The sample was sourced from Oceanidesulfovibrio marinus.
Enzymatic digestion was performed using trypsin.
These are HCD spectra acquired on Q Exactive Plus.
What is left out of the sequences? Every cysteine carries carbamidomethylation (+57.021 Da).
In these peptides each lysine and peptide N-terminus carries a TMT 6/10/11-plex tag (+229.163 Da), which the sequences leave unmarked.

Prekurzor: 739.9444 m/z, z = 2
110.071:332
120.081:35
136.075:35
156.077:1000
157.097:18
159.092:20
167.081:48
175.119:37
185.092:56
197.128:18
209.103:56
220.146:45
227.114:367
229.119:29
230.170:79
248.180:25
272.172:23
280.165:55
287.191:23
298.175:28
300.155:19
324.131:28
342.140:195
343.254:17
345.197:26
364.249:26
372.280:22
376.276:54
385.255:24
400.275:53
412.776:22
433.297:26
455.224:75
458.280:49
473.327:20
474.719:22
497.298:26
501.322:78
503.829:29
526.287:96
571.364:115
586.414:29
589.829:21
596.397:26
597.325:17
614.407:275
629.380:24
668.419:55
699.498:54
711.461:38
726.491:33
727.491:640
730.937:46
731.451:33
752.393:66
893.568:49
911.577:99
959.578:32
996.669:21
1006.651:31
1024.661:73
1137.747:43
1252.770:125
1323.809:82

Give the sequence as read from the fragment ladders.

With a charge of 2+, the precursor at m/z 739.9444 amounts to 1477.874 Da as a neutral molecule.

Beginning at water plus a proton (19.018), read the y ions from the C-terminus:
y1 156.077: +137.059 = H
y2 227.114: +71.037 = A
y3 342.140: +115.026 = D
y4 455.224: +113.084 = L/I
y? 752.393: +297.169 = an unresolved gap
Step from the last y ion to MH+: 726.49 = an unresolved gap

Reading the b ions from the N-terminus, with a proton (1.007) as the start:
b1 287.191: +286.184 = G with the terminal +229.16
b2 400.275: +113.084 = L/I
b3 501.322: +101.047 = T
b4 614.407: +113.085 = L/I
b5 727.491: +113.084 = L/I
b7 911.577: +184.086 = a gap that could be P + S
b8 1024.661: +113.084 = L/I
b9 1137.747: +113.086 = L/I
b10 1252.770: +115.023 = D
b11 1323.809: +71.039 = A
From: last b ion; to: whole peptide (MH+ - H2O); difference: 137.06 = H

Putting the steps together: GLTLL(184.086 Da)LLDAH. This is not a full sequence. L = Leu or Ile.

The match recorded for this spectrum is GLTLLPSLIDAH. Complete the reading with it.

The gap of 184.086 is PS, calculated 184.085.
The peptide's calculated mass is 1477.871 Da.

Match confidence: 99%
Matched peaks:
y1 156.077
y2 227.114
y3 342.140
y4 455.224
y7 752.393
b1 287.191
b2 400.275
b3 501.322
b4 614.407
b5 727.491
b7 911.577
b8 1024.661
b9 1137.747
b10 1252.770
b11 1323.809
y2-H2O 209.103
y3-H2O 324.131
b4-H2O 596.397
b7-H2O 893.568
b8-H2O 1006.651
a2 372.280
a3 473.327
a4 586.414
a5 699.498
a8 996.669
parent-H2O²⁺ 730.937
PS-CO internal 157.097
PS-H2O internal 167.081
PS internal 185.092
ID internal 229.119
LPS-H2O internal 280.165
LPS internal 298.175
IDA internal 300.155
PSLID internal 526.287
PSLIDA internal 597.325
Imm-H 110.071
cleaved tag 230.170